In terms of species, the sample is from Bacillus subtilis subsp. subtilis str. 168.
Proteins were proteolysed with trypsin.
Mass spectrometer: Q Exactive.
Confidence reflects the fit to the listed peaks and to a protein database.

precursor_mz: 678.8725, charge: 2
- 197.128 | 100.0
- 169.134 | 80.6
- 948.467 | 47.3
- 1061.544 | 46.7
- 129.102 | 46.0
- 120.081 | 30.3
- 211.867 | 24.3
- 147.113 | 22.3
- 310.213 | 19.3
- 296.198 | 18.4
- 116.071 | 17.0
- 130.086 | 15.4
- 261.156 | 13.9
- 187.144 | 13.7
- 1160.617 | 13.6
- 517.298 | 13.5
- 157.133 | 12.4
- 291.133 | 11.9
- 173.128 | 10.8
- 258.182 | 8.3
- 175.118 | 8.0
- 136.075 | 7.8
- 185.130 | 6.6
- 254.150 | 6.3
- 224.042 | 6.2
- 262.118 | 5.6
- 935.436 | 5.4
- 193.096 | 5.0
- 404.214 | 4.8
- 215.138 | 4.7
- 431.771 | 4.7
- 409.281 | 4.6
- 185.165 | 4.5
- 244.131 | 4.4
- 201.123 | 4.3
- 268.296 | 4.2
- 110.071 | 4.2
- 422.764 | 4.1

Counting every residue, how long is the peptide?
The peptide is 12 residues long.

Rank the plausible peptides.
VPVLSTQDLE[Methyl]NK
Assignment confidence: probable, 90%

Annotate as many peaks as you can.
y1-H2O = 129.102, y1-NH3 = 130.086, y1 = 147.113, a2 = 169.134, int. LS-CO = 173.128, b2 = 197.128, int. LS = 201.123, y2-NH3 = 244.131, y2 = 261.156, b3 = 296.198, int. PVL = 310.213, y3 = 404.214, b4 = 409.281, y4 = 517.298, y8 = 948.467, y9 = 1061.544, y10 = 1160.617